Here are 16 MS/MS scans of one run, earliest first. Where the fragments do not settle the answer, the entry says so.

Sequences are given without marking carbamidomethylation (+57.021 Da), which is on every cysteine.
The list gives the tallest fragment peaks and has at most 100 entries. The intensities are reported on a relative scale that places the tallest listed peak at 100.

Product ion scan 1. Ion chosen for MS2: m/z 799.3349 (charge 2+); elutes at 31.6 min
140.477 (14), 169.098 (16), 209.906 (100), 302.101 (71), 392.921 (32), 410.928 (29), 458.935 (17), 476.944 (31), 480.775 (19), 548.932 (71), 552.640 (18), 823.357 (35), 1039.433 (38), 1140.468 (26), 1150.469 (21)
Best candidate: VNDETSEGTTMEER (prob. 60%)
Annotation: [(823.357, "y7"), (1039.433, "y9"), (1140.468, "y10")]

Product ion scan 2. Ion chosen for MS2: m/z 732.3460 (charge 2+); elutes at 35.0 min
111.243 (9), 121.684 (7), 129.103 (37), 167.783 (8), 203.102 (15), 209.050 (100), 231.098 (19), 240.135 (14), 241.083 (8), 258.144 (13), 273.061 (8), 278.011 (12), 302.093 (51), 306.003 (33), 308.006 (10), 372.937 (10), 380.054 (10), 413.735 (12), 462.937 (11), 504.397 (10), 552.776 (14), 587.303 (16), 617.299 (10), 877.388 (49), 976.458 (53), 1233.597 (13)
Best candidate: TEEKVEEDDLTR (prob. 90%)
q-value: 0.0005
Annotation: [(877.388, "y7"), (976.458, "y8"), (552.776, "y9++"), (1233.597, "y10"), (617.299, "y10++"), (231.098, "b2"), (587.303, "b5"), (203.102, "a2")]

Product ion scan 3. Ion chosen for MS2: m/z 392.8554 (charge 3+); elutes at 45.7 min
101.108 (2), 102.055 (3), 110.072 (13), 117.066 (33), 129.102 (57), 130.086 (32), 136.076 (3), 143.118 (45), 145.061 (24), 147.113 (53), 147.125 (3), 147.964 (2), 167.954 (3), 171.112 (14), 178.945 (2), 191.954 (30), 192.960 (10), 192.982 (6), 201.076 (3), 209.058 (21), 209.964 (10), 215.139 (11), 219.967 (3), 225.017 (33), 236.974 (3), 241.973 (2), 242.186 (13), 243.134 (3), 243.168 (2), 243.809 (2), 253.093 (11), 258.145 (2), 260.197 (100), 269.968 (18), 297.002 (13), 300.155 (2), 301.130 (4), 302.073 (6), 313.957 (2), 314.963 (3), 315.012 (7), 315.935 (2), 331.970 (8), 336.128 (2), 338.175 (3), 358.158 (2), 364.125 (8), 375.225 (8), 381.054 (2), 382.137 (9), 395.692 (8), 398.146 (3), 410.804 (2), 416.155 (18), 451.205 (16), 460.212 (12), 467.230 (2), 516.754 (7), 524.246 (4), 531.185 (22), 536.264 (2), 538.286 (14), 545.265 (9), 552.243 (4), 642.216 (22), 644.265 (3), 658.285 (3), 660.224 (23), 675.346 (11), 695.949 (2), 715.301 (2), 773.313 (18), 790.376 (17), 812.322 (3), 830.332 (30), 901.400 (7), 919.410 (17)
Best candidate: SGLEDHYDLK (prob. 99%)
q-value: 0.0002
Annotation: [(147.113, "y1"), (260.197, "y2"), (375.225, "y3"), (538.286, "y4"), (675.346, "y5"), (338.175, "y5++"), (790.376, "y6"), (395.692, "y6++"), (919.410, "y7"), (460.212, "y7++"), (516.754, "y8++"), (545.265, "y9++"), (145.061, "b2"), (258.145, "b3"), (129.102, "y1-H2O"), (130.086, "y1-NH3"), (242.186, "y2-H2O"), (243.168, "y2-NH3"), (901.400, "y7-H2O"), (451.205, "y7-H2O++"), (536.264, "y9-H2O++"), (117.066, "a2"), (143.118, "int GL-CO"), (171.112, "int GL"), (215.139, "int LE-CO"), (243.134, "int LE"), (253.093, "int DH"), (300.155, "int GLE"), (301.130, "int HY"), (358.158, "int LED"), (364.125, "int EDH-H2O"), (382.137, "int EDH"), (416.155, "int DHY"), (531.185, "int DHYD"), (101.108, "immonium K"), (102.055, "immonium E"), (110.072, "immonium H"), (136.076, "immonium Y")]

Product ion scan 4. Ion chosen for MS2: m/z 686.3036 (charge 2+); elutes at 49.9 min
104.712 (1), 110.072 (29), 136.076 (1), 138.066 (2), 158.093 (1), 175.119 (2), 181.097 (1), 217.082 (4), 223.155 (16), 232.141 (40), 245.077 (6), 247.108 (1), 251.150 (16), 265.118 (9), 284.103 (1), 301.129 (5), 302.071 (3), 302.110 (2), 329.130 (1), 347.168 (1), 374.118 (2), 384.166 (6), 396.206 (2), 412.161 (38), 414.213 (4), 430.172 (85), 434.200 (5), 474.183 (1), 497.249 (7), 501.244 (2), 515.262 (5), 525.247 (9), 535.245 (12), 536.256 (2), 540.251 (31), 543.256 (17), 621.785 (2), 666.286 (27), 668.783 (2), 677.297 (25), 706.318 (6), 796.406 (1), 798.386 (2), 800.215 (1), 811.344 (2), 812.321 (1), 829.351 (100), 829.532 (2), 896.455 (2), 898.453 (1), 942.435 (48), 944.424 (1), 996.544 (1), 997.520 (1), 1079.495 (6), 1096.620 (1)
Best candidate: EYHIYMTSDGR (prob. 99%)
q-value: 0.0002
Annotation: [(175.119, "y1"), (232.141, "y2"), (347.168, "y3"), (434.200, "y4"), (535.245, "y5"), (666.286, "y6"), (829.351, "y7"), (942.435, "y8"), (1079.495, "y9"), (540.251, "y9++"), (621.785, "y10++"), (430.172, "b3"), (543.256, "b4"), (706.318, "b5"), (158.093, "y1-NH3"), (811.344, "y7-H2O"), (812.321, "y7-NH3"), (412.161, "b3-H2O"), (525.247, "b4-H2O"), (265.118, "a2"), (515.262, "a4"), (677.297, "precursor-H2O++"), (223.155, "int HI-CO"), (251.150, "int HI"), (301.129, "int YH"), (414.213, "int YHI"), (110.072, "immonium H"), (136.076, "immonium Y")]

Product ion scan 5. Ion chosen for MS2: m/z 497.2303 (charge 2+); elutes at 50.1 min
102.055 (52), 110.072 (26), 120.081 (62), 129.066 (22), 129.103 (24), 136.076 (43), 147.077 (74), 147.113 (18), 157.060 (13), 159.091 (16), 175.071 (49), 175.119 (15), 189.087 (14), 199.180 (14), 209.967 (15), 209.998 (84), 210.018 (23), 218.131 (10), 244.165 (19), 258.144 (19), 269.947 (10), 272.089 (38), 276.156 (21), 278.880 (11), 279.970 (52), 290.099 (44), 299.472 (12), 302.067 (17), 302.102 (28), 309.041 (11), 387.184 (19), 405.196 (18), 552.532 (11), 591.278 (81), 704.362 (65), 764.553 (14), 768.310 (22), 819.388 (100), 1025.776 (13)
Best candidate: SSDLWEEK (prob. 99%)
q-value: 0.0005
Annotation: [(147.113, "y1"), (276.156, "y2"), (405.196, "y3"), (591.278, "y4"), (704.362, "y5"), (819.388, "y6"), (175.071, "b2"), (290.099, "b3"), (129.103, "y1-H2O"), (258.144, "y2-H2O"), (387.184, "y3-H2O"), (157.060, "b2-H2O"), (272.089, "b3-H2O"), (147.077, "a2"), (102.055, "immonium E"), (159.091, "immonium W")]

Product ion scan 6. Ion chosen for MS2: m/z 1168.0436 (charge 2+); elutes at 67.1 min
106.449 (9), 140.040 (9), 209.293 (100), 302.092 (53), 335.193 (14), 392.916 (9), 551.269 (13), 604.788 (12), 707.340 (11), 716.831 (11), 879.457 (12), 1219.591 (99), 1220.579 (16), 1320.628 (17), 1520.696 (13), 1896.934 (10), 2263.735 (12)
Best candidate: EDSLLEQEATPAGDSLQSESTK (prob. 90%)
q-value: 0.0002
Annotation: [(335.193, "y3"), (551.269, "y5"), (879.457, "y8"), (1219.591, "y12"), (1320.628, "y13"), (1520.696, "y15")]

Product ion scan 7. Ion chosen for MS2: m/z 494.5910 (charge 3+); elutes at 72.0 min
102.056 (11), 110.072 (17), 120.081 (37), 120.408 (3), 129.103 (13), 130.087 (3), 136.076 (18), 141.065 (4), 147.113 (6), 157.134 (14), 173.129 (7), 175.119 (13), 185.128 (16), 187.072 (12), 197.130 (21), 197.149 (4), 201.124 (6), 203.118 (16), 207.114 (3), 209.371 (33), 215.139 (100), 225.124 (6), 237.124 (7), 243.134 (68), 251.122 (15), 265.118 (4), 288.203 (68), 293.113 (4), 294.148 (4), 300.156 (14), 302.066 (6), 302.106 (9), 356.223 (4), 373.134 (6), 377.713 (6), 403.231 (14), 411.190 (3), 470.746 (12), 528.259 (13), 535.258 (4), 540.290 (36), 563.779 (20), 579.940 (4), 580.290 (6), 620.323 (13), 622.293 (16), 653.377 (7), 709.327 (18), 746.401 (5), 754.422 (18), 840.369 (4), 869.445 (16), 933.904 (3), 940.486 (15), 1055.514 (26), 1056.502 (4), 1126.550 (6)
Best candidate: LELADADTLHDLR (prob. 99%)
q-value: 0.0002
Annotation: [(175.119, "y1"), (288.203, "y2"), (403.231, "y3"), (540.290, "y4"), (653.377, "y5"), (754.422, "y6"), (377.713, "y6++"), (869.445, "y7"), (940.486, "y8"), (470.746, "y8++"), (1055.514, "y9"), (528.259, "y9++"), (1126.550, "y10"), (563.779, "y10++"), (620.323, "y11++"), (243.134, "b2"), (356.223, "b3"), (225.124, "b2-H2O"), (215.139, "a2"), (157.134, "int LA-CO"), (185.128, "int LA"), (187.072, "int AD"), (300.156, "int LAD"), (373.134, "int ADAD"), (102.056, "immonium E"), (110.072, "immonium H")]

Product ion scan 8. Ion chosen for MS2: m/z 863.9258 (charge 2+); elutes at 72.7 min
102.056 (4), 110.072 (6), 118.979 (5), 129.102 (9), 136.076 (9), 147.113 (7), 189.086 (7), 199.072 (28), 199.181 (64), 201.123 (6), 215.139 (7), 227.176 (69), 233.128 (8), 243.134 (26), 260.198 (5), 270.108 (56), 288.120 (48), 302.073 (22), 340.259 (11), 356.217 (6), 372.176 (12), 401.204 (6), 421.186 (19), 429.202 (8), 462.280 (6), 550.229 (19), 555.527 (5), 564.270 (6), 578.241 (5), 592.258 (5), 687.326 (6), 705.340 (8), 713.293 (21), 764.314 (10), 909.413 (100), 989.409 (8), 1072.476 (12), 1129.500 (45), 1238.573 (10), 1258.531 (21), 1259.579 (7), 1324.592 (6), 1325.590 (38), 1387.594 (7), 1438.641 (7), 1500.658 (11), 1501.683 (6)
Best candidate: IILEEGYPVYECNK (prob. 99%)
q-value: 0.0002
Annotation: [(147.113, "y1"), (421.186, "y3"), (550.229, "y4"), (713.293, "y5"), (909.413, "y7"), (1072.476, "y8"), (1129.500, "y9"), (1258.531, "y10"), (1387.594, "y11"), (1500.658, "y12"), (227.176, "b2"), (340.259, "b3"), (129.102, "y1-H2O"), (199.181, "a2"), (215.139, "int LE-CO"), (243.134, "int LE"), (356.217, "int ILE"), (372.176, "int LEE"), (102.056, "immonium E"), (136.076, "immonium Y")]

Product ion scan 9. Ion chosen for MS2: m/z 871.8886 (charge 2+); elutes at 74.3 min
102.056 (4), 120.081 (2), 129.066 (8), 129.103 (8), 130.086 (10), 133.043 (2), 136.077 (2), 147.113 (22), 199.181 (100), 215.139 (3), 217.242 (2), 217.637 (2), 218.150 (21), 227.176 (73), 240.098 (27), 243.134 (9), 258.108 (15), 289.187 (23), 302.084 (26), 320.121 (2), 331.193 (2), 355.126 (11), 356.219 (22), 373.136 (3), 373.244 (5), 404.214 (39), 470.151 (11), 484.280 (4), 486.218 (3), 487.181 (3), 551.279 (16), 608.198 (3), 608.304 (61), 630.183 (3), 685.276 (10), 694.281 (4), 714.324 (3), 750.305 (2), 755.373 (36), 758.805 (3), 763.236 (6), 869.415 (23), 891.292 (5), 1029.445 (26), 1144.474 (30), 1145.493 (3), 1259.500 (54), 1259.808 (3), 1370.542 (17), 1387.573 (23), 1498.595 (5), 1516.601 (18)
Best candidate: LLEQDDCNFGFDAAK (prob. 99%)
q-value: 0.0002
Annotation: [(147.113, "y1"), (218.150, "y2"), (289.187, "y3"), (404.214, "y4"), (551.279, "y5"), (608.304, "y6"), (755.373, "y7"), (869.415, "y8"), (1029.445, "y9"), (1144.474, "y10"), (1259.500, "y11"), (694.281, "y12++"), (1516.601, "y13"), (758.805, "y13++"), (227.176, "b2"), (356.219, "b3"), (484.280, "b4"), (714.324, "b6"), (129.103, "y1-H2O"), (130.086, "y1-NH3"), (1370.542, "y12-NH3"), (685.276, "y12-H2O++"), (1498.595, "y13-H2O"), (199.181, "a2"), (215.139, "int LE-CO"), (240.098, "int EQ-H2O"), (243.134, "int LE"), (258.108, "int EQ"), (355.126, "int EQD-H2O"), (373.136, "int EQD"), (486.218, "int LEQD"), (102.056, "immonium E"), (120.081, "immonium F"), (133.043, "immonium C(cam)")]

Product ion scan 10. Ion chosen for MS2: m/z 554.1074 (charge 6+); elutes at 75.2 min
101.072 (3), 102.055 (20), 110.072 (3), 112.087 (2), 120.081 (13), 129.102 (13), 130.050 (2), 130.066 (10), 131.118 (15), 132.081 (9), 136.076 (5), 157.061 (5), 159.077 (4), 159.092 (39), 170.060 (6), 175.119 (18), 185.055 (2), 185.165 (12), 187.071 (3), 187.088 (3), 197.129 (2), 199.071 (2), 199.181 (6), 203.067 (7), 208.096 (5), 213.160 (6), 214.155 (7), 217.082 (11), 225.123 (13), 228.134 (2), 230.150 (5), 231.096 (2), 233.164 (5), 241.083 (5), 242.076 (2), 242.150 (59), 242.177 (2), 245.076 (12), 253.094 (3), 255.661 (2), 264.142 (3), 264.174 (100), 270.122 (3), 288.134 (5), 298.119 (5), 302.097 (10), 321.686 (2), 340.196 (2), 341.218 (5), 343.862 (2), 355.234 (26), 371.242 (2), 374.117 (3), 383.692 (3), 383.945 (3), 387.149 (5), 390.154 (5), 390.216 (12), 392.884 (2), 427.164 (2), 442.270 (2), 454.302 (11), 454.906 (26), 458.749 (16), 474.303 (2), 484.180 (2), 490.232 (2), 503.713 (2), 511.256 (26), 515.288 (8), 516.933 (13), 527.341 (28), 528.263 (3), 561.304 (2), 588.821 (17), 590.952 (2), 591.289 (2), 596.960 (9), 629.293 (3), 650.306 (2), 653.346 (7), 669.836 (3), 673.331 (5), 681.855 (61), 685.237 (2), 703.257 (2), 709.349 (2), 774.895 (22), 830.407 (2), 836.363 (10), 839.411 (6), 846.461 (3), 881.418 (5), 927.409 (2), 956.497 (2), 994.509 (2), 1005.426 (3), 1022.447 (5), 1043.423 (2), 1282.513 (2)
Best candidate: LQLVQTKPSSDGGSDEEWGEFLHHDPVRR (prob. 99%)
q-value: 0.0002
Annotation: [(175.119, "y1"), (527.341, "y4"), (264.174, "y4++"), (321.686, "y5++"), (390.216, "y6++"), (458.749, "y7++"), (515.288, "y8++"), (343.862, "y8+++"), (588.821, "y9++"), (392.884, "y9+++"), (653.346, "y10++"), (681.855, "y11++"), (454.906, "y11+++"), (774.895, "y12++"), (516.933, "y12+++"), (839.411, "y13++"), (242.150, "b2"), (355.234, "b3"), (454.302, "b4"), (255.661, "y4-NH3++"), (830.407, "y13-H2O++"), (225.123, "b2-NH3"), (214.155, "a2"), (159.077, "int GE-CO"), (185.055, "int SD-H2O"), (185.165, "int LV-CO"), (187.071, "int GE"), (197.129, "int PV"), (203.067, "int SD"), (213.160, "int LV"), (217.082, "int DE-CO"), (228.134, "int VQ"), (230.150, "int TK"), (245.076, "int DE"), (253.094, "int HD"), (341.218, "int QLV"), (374.117, "int DEE"), (387.149, "int PSSD"), (390.154, "int HHD"), (101.072, "immonium Q"), (102.055, "immonium E"), (110.072, "immonium H"), (112.087, "immonium R-NH3"), (120.081, "immonium F"), (159.092, "immonium W")]

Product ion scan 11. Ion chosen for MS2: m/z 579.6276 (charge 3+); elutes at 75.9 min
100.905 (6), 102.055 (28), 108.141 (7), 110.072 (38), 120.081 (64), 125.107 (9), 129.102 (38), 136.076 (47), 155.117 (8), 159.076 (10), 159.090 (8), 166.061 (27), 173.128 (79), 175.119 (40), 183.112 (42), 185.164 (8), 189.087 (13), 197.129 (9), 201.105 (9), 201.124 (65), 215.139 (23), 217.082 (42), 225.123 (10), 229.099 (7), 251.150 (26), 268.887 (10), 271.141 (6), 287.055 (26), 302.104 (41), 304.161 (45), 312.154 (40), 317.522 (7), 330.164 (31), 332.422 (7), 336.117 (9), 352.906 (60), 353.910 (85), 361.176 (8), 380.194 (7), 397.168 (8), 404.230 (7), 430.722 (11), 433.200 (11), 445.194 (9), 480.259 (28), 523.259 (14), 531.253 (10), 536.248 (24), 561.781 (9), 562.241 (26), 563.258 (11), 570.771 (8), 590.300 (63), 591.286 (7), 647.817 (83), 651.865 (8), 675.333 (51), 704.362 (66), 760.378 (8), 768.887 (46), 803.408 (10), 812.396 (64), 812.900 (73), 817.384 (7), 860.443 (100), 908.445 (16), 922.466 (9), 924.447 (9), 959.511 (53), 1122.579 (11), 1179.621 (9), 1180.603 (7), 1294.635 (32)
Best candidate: LSEIDGYVGKLEEER (prob. 99%)
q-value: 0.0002
Annotation: [(175.119, "y1"), (304.161, "y2"), (433.200, "y3"), (562.241, "y4"), (675.333, "y5"), (860.443, "y7"), (430.722, "y7++"), (959.511, "y8"), (480.259, "y8++"), (1122.579, "y9"), (1179.621, "y10"), (590.300, "y10++"), (1294.635, "y11"), (647.817, "y11++"), (704.362, "y12++"), (768.887, "y13++"), (812.396, "y14++"), (201.124, "b2"), (330.164, "b3"), (760.378, "y13-NH3++"), (183.112, "b2-H2O"), (312.154, "b3-H2O"), (523.259, "b10-NH3++"), (173.128, "a2"), (189.087, "int SE-CO"), (217.082, "int SE"), (336.117, "int DGY"), (445.194, "int SEID"), (102.055, "immonium E"), (136.076, "immonium Y"), (812.900, "y14++ isotope")]

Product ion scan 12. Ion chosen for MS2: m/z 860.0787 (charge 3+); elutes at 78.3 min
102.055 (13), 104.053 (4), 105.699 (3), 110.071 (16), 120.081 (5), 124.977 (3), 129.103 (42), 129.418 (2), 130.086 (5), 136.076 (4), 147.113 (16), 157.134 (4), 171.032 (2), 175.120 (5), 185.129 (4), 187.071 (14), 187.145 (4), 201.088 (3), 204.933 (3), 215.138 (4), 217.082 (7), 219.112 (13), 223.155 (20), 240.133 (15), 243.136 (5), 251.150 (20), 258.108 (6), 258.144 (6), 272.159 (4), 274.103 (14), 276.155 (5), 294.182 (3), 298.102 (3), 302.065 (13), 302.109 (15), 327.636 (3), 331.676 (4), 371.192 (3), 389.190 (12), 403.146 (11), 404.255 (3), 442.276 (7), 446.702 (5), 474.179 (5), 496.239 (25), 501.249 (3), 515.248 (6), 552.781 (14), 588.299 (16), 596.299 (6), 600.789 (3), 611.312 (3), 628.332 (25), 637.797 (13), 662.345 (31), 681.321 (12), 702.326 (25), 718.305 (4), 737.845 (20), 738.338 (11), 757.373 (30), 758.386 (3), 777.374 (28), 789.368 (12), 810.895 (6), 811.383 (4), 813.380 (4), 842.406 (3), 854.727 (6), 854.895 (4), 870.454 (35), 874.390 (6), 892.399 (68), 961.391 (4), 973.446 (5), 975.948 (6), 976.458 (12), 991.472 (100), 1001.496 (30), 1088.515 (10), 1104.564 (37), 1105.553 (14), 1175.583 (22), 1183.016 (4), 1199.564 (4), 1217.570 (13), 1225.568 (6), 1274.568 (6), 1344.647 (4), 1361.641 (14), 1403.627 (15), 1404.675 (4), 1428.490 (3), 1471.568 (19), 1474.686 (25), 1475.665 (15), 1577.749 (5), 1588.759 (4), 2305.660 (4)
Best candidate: KEEQIEIMSEGEAIVDDGSNKEK (prob. 50%); else KEEQIELMSEGEAIVDDGSNKEK (prob. 50%)
The sequence fits with Ile and with Leu.
Annotation under the best match: [(147.113, "y1"), (276.155, "y2"), (404.255, "y3"), (662.345, "y6"), (331.676, "y6++"), (777.374, "y7"), (389.190, "y7++"), (892.399, "y8"), (446.702, "y8++"), (991.472, "y9"), (496.239, "y9++"), (1104.564, "y10"), (552.781, "y10++"), (1175.583, "y11"), (588.299, "y11++"), (1361.641, "y13"), (681.321, "y13++"), (1577.749, "y15"), (789.368, "y15++"), (854.895, "y16++"), (975.948, "y18++"), (1225.568, "y22++"), (258.144, "b2"), (515.248, "b4"), (628.332, "b5"), (757.373, "b6"), (870.454, "b7"), (1001.496, "b8"), (501.249, "b8++"), (1088.515, "b9"), (1217.570, "b10"), (637.797, "b11++"), (1403.627, "b12"), (702.326, "b12++"), (1474.686, "b13"), (737.845, "b13++"), (129.103, "y1-H2O"), (130.086, "y1-NH3"), (874.390, "y8-H2O"), (973.446, "y9-H2O"), (1344.647, "y13-NH3"), (240.133, "b2-H2O"), (611.312, "b5-NH3"), (1199.564, "b10-H2O"), (157.134, "int AI-CO"), (185.129, "int AI"), (187.071, "int EG"), (201.088, "int EA"), (215.138, "int IE-CO"), (217.082, "int SE"), (243.136, "int IE"), (258.108, "int EQ"), (274.103, "int SEG"), (371.192, "int EQI"), (403.146, "int SEGE"), (102.055, "immonium E"), (104.053, "immonium M"), (976.458, "y18++ isotope")]

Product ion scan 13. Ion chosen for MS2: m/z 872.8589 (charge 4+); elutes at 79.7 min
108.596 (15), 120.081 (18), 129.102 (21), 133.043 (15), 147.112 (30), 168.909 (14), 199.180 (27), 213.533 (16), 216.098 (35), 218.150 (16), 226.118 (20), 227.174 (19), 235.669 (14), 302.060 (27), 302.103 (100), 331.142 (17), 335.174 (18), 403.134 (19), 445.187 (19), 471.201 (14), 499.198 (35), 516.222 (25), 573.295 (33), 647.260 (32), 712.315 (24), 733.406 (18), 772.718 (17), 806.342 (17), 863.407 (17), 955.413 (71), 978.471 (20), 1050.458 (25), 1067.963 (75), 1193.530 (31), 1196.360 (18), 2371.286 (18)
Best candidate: IGCNAMFTDDDNPQGSCQFHASGPFFHDGMK (prob. 90%)
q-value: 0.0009
Annotation: [(147.112, "y1"), (335.174, "y3"), (1193.530, "y11"), (955.413, "y17++"), (1067.963, "y19++"), (712.315, "y19+++"), (331.142, "b3"), (445.187, "b4"), (516.222, "b5"), (647.260, "b6"), (129.102, "y1-H2O"), (499.198, "b5-NH3"), (216.098, "int ASG"), (226.118, "int PQ"), (120.081, "immonium F"), (133.043, "immonium C(cam)")]

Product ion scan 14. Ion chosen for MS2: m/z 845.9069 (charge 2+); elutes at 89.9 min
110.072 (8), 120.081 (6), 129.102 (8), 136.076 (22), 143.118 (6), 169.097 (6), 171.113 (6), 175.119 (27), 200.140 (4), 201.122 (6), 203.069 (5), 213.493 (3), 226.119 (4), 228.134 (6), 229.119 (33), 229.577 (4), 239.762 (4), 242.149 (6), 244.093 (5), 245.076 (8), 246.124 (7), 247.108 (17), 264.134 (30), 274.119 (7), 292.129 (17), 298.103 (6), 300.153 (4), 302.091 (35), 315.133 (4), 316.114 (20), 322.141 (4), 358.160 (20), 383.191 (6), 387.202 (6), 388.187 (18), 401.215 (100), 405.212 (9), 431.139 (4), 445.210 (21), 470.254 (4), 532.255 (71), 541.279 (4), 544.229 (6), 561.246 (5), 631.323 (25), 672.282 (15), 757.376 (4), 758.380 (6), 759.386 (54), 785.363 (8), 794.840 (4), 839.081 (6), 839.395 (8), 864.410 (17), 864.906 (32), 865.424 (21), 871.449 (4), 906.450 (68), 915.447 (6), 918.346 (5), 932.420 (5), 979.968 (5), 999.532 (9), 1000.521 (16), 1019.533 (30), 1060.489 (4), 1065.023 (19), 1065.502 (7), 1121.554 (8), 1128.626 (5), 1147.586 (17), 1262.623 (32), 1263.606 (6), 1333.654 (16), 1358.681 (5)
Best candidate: IDEADQLFQVMPER (prob. 99%)
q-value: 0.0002
Annotation: [(175.119, "y1"), (401.215, "y3"), (532.255, "y4"), (631.323, "y5"), (759.386, "y6"), (906.450, "y7"), (1019.533, "y8"), (1147.586, "y9"), (1262.623, "y10"), (1333.654, "y11"), (229.119, "b2"), (358.160, "b3"), (544.229, "b5"), (672.282, "b6"), (785.363, "b7"), (932.420, "b8"), (1060.489, "b9"), (445.210, "y7-NH3++"), (201.122, "a2"), (757.376, "a7"), (200.140, "int QV-CO"), (228.134, "int QV"), (242.149, "int QL"), (244.093, "int DQ"), (245.076, "int DE"), (298.103, "int DEA-H2O"), (315.133, "int ADQ"), (316.114, "int DEA"), (431.139, "int DEAD"), (120.081, "immonium F")]

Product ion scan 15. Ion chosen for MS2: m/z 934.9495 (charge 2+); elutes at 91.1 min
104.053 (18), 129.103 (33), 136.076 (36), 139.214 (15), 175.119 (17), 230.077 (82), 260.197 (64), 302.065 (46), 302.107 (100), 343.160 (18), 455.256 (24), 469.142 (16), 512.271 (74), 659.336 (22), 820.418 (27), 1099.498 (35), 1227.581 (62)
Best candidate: DNLEGLKDEAETYMLK (prob. 90%)
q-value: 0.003
Annotation: [(260.197, "y2"), (1099.498, "y9"), (820.418, "y14++"), (230.077, "b2"), (343.160, "b3"), (129.103, "y1-H2O"), (104.053, "immonium M"), (136.076, "immonium Y")]

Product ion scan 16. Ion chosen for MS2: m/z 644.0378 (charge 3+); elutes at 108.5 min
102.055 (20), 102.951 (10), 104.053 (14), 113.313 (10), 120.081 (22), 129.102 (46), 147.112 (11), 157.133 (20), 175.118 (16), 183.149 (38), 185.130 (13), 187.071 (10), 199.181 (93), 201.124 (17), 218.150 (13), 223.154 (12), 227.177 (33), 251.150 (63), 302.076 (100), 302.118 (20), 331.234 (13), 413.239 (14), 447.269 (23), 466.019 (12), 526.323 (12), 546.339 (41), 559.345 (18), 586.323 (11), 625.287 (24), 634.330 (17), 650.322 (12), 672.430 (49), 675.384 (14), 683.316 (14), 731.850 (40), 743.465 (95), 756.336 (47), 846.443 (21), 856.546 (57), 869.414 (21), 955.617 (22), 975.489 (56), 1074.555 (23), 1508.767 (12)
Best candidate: HLPVVENGEVIALLDIAK (prob. 99%)
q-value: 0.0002
Annotation: [(147.112, "y1"), (218.150, "y2"), (331.234, "y3"), (559.345, "y5"), (672.430, "y6"), (743.465, "y7"), (856.546, "y8"), (955.617, "y9"), (251.150, "b2"), (447.269, "b4"), (546.339, "b5"), (675.384, "b6"), (846.443, "b8"), (975.489, "b9"), (1074.555, "b10"), (129.102, "y1-H2O"), (201.124, "y2-NH3"), (223.154, "a2"), (157.133, "int IA-CO"), (185.130, "int IA"), (187.071, "int GE"), (199.181, "int LL-CO"), (227.177, "int LL"), (413.239, "int EVIA"), (102.055, "immonium E")]

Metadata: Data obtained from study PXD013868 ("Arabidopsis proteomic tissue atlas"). Source species: Arabidopsis thaliana. Proteins were proteolysed with trypsin. Fragmentation: HCD; instrument: Q Exactive HF.